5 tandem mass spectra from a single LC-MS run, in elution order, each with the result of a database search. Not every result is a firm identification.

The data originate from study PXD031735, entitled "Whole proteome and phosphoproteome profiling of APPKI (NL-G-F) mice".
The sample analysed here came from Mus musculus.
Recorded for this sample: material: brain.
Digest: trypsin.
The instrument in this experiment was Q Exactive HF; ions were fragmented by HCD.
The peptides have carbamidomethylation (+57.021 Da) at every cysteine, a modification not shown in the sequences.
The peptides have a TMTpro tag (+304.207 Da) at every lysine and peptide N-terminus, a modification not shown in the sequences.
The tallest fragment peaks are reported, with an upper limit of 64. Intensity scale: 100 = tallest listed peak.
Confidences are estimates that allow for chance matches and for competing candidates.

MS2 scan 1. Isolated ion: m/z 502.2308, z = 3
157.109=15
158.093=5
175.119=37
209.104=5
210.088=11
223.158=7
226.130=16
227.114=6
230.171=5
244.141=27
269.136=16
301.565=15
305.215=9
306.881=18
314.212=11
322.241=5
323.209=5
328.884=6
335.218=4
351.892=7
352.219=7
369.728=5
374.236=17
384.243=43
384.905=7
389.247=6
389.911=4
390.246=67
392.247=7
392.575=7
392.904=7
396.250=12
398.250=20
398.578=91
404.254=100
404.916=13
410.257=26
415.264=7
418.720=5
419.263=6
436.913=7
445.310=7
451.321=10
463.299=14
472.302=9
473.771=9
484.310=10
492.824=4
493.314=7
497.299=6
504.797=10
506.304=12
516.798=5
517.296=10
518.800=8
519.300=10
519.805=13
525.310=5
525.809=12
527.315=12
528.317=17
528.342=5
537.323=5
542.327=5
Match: no reliable match

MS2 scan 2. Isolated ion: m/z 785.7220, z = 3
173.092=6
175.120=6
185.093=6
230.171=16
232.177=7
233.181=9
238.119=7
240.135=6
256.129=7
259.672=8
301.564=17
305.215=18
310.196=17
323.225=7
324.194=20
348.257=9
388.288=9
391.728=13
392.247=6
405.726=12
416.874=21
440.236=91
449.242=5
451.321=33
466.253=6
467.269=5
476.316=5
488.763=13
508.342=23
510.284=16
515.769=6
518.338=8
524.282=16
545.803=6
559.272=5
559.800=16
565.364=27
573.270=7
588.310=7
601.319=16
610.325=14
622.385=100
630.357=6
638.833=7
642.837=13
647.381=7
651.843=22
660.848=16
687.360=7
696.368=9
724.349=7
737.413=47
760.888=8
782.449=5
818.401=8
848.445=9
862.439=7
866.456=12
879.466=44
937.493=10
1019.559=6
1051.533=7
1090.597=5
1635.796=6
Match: not identified

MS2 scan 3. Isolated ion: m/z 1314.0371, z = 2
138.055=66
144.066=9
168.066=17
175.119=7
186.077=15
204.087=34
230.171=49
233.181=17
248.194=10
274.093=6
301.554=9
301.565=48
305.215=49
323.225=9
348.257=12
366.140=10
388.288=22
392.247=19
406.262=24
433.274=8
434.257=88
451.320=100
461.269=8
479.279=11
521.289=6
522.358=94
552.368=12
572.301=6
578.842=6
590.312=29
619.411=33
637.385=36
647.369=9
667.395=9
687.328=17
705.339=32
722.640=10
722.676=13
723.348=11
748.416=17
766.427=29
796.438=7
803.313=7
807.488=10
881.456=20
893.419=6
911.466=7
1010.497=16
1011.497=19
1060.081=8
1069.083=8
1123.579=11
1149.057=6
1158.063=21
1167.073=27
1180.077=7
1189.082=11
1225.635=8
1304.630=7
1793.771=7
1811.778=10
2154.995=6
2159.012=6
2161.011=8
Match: unidentified

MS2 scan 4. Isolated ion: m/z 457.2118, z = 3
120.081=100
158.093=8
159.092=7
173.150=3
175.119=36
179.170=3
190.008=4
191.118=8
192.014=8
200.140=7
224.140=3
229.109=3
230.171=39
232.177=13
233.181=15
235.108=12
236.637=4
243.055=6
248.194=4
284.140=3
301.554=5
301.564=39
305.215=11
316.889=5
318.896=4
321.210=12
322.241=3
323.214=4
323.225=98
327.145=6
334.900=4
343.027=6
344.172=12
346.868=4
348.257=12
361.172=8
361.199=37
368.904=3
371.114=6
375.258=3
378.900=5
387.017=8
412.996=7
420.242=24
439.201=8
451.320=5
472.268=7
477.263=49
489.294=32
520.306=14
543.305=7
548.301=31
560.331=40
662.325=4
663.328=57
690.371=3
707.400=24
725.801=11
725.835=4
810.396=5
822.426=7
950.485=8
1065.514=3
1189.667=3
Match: unidentified

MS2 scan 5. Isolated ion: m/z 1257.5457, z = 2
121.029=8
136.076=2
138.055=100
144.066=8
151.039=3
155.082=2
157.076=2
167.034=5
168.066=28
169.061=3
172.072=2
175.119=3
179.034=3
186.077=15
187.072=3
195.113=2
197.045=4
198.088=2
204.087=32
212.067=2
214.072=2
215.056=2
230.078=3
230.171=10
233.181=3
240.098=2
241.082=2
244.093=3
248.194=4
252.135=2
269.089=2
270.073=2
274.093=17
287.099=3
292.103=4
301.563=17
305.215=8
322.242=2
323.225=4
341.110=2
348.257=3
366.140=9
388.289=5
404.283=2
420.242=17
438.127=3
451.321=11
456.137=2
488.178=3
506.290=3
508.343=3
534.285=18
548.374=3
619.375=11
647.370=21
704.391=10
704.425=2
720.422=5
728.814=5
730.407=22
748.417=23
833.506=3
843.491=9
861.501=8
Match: none found